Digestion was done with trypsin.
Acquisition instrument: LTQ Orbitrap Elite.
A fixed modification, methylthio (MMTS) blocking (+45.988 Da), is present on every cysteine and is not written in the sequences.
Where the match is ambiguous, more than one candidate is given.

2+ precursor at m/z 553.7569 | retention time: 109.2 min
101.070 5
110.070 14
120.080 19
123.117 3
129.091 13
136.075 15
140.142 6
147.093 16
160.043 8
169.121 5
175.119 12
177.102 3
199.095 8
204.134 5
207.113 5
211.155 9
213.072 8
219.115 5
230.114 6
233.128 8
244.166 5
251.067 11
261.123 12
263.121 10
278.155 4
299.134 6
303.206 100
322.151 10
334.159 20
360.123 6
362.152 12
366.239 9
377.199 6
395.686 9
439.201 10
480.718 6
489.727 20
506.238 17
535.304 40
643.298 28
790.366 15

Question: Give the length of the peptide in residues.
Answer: A total of 10 residues.

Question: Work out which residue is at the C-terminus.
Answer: Residue: arginine (R).

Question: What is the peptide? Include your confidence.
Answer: GATSFHEAMR
Estimated confidence: 0.99

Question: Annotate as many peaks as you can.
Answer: 101.07 = a(2); 110.07 = imm H; 120.08 = imm F; 175.12 = y(1); 230.11 = b(3); 299.13 = b(4)-H2O; 322.15 = y(5)^2+; 377.20 = y(3); 395.69 = y(6)^2+; 439.20 = y(7)^2+; 480.72 = y(8)-H2O^2+; 489.73 = y(8)^2+; 506.24 = y(4); 643.30 = y(5); 790.37 = y(6)

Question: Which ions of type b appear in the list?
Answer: b3.

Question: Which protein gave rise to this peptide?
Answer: Enolase (HPBE_LOCUS19274, A0A183GB30), residues 174 to 183.

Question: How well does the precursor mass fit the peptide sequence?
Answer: Referenced to the computed m/z of 553.7560, the error is +1.6 ppm.

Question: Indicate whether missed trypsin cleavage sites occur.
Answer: None present.